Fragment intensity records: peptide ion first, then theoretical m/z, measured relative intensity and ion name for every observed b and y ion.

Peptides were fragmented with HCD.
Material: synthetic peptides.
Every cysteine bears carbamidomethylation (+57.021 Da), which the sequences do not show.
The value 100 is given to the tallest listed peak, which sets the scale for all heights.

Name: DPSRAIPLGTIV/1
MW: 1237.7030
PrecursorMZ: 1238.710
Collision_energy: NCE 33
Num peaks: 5
456.220 1 b4
599.376 9 y6
640.341 1 b6
1026.631 2 y10
1123.683 100 y11

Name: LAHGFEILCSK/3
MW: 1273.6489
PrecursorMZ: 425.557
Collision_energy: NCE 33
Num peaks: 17
147.113 28 y1
185.128 24 b2
234.145 58 y2
254.133 7 y4^2
310.675 2 y5^2
322.187 38 b3
328.164 6 b6^2
379.209 17 b4
394.175 100 y3
507.260 96 y4
526.277 29 b5
545.771 4 y9^2
620.344 22 y5
655.320 67 b6
749.386 3 y6
768.404 10 b7
953.476 4 y8

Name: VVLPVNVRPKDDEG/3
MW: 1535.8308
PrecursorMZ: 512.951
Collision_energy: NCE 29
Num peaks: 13
199.144 32 b2
312.228 2 b3
515.252 2 y9^2
564.786 5 y10^2
613.312 100 y11^2
660.284 3 y6
669.854 82 y12^2
719.388 6 y13^2
816.385 2 y7
915.453 2 y8
1029.496 5 y9
1128.564 3 y10
1225.617 2 y11

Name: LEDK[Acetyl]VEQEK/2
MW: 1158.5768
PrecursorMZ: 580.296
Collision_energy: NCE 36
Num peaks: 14
147.113 22 y1
243.134 47 b2
276.155 27 y2
358.161 8 b3
401.719 6 y6^2
404.214 36 y3
459.232 1 y7^2
528.266 10 b4
533.257 84 y4
627.335 4 b5
632.325 81 y5
802.430 35 y6
917.457 100 y7
1046.500 44 y8

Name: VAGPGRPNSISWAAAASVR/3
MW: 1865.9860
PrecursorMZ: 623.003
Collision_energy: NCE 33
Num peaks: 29
171.113 23 b2
175.119 14 y1
228.134 6 b3
274.187 2 y2
361.219 8 y3
382.208 2 b5
418.722 4 b9^2
432.257 23 y4
475.264 2 b10^2
503.294 46 y5
518.780 5 b11^2
538.310 4 b6
574.331 93 y6
611.820 2 b12^2
645.368 78 y7
743.400 2 y14^2
749.405 3 b8
771.910 3 y15^2
820.437 20 y16^2
831.447 31 y8
836.437 14 b9
848.948 100 y17^2
884.466 47 y18^2
918.479 44 y9
949.521 12 b10
1036.553 23 b11
1118.595 2 y11
1222.633 2 b12
1329.691 5 y13

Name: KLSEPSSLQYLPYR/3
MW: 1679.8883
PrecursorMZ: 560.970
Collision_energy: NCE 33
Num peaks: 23
175.119 13 y1
218.121 13 y3^2
242.186 2 b2
274.663 3 y4^2
329.218 1 b3
338.182 5 y2
356.195 6 y5^2
420.224 1 y6^2
421.735 2 b8^2
435.235 86 y3
458.261 11 b4
485.764 2 b9^2
548.319 36 y4
567.295 3 b10^2
612.325 2 y10^2
642.346 6 b6
711.382 100 y5
729.378 38 b7
839.441 35 y6
842.462 18 b8
952.525 4 y7
970.520 19 b9
1133.584 7 b10

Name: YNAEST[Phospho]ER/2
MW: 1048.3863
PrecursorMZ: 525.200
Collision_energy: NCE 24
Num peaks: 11
175.119 8 y1
278.114 67 b2
304.162 4 y2
349.151 16 b3
386.647 4 y6^2
443.669 11 y7^2
478.193 5 b4
572.208 23 y4
701.250 15 y5
772.287 100 y6
886.330 29 y7

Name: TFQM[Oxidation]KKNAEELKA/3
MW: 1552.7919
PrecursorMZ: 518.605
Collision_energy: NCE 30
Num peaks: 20
218.150 59 y2
249.123 75 b2
331.234 36 y3
377.182 14 b3
390.707 11 b6^2
447.729 20 b7^2
451.751 12 y8^2
460.277 12 y4
483.247 12 b8^2
515.798 12 y9^2
524.217 11 b4
547.769 12 b9^2
589.319 57 y5
612.290 46 b10^2
653.345 100 y11^2
668.832 59 b11^2
726.879 32 y12^2
732.879 14 b12^2
774.399 23 y7
1030.589 7 y9

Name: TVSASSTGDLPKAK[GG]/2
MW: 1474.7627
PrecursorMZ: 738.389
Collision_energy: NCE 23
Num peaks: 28
201.123 30 b2
261.156 16 y1
288.155 14 b3
332.193 13 y2
359.193 6 b4
446.225 10 b5
460.288 6 y3
533.257 4 b6
557.341 99 y4
559.296 6 y10^2
594.815 8 y11^2
634.304 4 b7
638.331 100 y12^2
670.425 28 y5
687.865 3 y13^2
691.326 2 b8
785.452 17 y6
806.353 18 b9
842.473 63 y7
919.437 23 b10
943.521 38 y8
1016.490 3 b11
1030.553 52 y9
1117.585 51 y10
1144.584 4 b12
1188.622 13 y11
1215.622 11 b13
1275.654 50 y12

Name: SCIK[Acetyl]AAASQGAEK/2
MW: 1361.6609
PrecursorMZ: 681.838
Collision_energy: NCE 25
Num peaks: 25
147.113 5 y1
248.070 50 b2
276.155 6 y2
347.193 2 y3
361.154 22 b3
404.214 13 y4
501.764 7 y10^2
531.260 39 b4
532.273 14 y5
558.306 39 y11^2
602.297 26 b5
619.305 31 y6
638.322 9 y12^2
673.334 26 b6
690.342 43 y7
744.371 12 b7
761.379 68 y8
831.403 4 b8
832.416 100 y9
959.461 2 b9
1002.521 66 y10
1016.483 2 b10
1087.520 3 b11
1115.605 28 y11
1216.563 4 b12

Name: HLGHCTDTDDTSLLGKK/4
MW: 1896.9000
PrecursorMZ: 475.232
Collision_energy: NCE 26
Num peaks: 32
147.113 7 y1
223.119 10 b4^2
223.160 12 y4^2
251.150 7 b2
275.208 4 y2
279.702 12 y5^2
303.134 9 b5^2
323.218 16 y6^2
332.229 46 y3
353.658 6 b6^2
373.742 22 y7^2
411.172 12 b7^2
418.500 3 b11^3
431.256 6 y8^2
445.231 12 b4
445.313 83 y4
461.695 7 b8^2
485.233 10 y13^3
519.209 41 b9^2
539.293 7 y10^2
549.926 6 y15^3
558.397 38 y5
576.722 100 b10^2
587.621 10 y16^3
596.806 9 y11^2
627.246 41 b11^2
645.429 33 y6
647.330 16 y12^2
670.762 39 b12^2
727.346 12 y13^2
746.477 4 y7
861.504 3 y8

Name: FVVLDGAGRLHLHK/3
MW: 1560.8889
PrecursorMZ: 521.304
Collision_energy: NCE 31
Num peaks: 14
147.113 3 y1
247.144 29 b2
284.172 10 y2
346.213 5 b3
397.256 2 y3
494.794 19 y9^2
534.315 1 y4
552.307 16 y10^2
608.849 35 y11^2
658.383 100 y12^2
707.917 12 y13^2
860.521 2 y7
988.580 2 y9
1103.607 3 y10